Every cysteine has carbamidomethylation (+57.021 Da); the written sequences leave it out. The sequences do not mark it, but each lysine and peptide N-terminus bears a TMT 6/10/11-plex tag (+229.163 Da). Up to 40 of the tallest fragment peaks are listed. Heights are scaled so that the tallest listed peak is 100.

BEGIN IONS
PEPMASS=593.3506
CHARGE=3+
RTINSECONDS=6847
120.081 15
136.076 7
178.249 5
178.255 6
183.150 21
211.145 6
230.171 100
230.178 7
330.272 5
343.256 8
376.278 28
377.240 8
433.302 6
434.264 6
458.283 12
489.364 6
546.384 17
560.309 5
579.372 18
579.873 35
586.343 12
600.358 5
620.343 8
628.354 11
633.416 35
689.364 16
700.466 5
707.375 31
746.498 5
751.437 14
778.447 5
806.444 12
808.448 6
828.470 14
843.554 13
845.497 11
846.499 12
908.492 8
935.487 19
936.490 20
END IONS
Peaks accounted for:
- y1 +K, 376.278
- y2 +L, 489.364
- y3 +G, 546.384
- y4 +S, 633.416
- y5 +L, 746.498
- y6 +P, 843.554
- b1 +F, 377.240
- b2 +G, 434.264
- b3 +W, 620.343
- b4 +S, 707.375
- b5 +V, 806.444
- b6 +E, 935.487
- b4-H2O, 689.364
- a5, 778.447
- F immonium, 120.081
- intact tag, 230.171
- b6 isotope, 936.490
Sequence: FGWSVEPLSGLK
Match probability: 99%
PTMs: only the fixed ones | Theoretical neutral mass: 1777.0180 Da | Bonds covered: 11 of 11 | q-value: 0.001 | Taxon: Desulfitobacterium hafniense | Observed mass: 1777.030 Da | Order not shown by the fragments: none

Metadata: Taxon: Desulfitobacterium hafniense DCB-2. Sample conditions: strain: DCB-2; material: cells; extract: OFF-Gel peptide fraction; fraction: 07. Digestion protease: trypsin. Instrument: Orbitrap Fusion Lumos, HCD.